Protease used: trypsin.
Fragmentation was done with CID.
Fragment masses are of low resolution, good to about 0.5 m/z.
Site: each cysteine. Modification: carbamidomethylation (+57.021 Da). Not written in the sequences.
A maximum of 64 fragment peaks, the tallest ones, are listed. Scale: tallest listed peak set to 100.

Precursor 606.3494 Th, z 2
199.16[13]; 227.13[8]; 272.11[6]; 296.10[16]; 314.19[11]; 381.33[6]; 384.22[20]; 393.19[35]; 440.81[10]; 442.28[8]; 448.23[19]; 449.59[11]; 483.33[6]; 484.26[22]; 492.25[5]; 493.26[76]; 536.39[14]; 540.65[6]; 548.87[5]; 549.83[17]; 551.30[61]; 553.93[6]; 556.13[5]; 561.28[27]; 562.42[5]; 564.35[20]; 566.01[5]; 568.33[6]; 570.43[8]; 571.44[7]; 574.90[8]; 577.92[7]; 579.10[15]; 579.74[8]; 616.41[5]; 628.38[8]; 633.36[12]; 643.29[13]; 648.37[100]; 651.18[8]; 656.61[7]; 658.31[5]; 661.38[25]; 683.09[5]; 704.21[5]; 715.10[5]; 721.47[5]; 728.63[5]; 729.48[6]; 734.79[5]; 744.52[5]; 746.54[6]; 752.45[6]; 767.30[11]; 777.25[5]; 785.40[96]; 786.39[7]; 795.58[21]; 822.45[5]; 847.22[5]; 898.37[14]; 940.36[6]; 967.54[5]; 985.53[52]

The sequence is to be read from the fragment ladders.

Precursor m/z = 606.3494, charge = 2+, neutral mass = 1210.684 Da.

y series read C-terminus first; origin at water plus a proton (19.018):
y(n) 448.23: +429.21 = a stretch that the mass alone does not identify
y(n) 561.28: +113.05 = L/I
y(n) 648.37: +87.09 = S
y(n) 785.40: +137.03 = H
y(n) 898.37: +112.97 = L/I
y(n) 985.53: +87.16 = S
Step from the final y ion to the whole peptide (MH+): 226.16 = a gap, perhaps E + P, or L/I + L/I

b series, read from the N-terminus, starting from a proton (1.007):
b2 227.13: +226.12 = a gap, perhaps E + P, or L/I + L/I
b3 314.19: +87.06 = S
b5 564.35: +250.16 = a gap, perhaps H + L/I, or S + Y

From these steps alone: <226.12>SLHSL<429.21>. L = Leu or Ile.

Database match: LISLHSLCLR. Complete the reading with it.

- LI: calculated 226.168, observed 226.12
- C(+57.02)LR: calculated 429.216, observed 429.21
Total: 1210.686 Da calculated, 1210.684 Da from the precursor.

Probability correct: 99%
Labelled peaks: {"a2": 199.16, "b2": 227.13, "b3-H2O": 296.10, "b3": 314.19, "y6-H2O++": 384.22, "y6++": 393.19, "y7-H2O++": 440.81, "y3": 448.23, "y8-H2O++": 484.26, "y8++": 493.26, "a5": 536.39, "y9++": 549.83, "y4": 561.28, "y4 isotope": 562.42, "b5": 564.35, "b6-H2O": 633.36, "y5": 648.37, "b7-H2O": 746.54, "y6-H2O": 767.30, "y6": 785.40, "y6 isotope": 786.39, "y7": 898.37, "y8-H2O": 967.54, "y8": 985.53}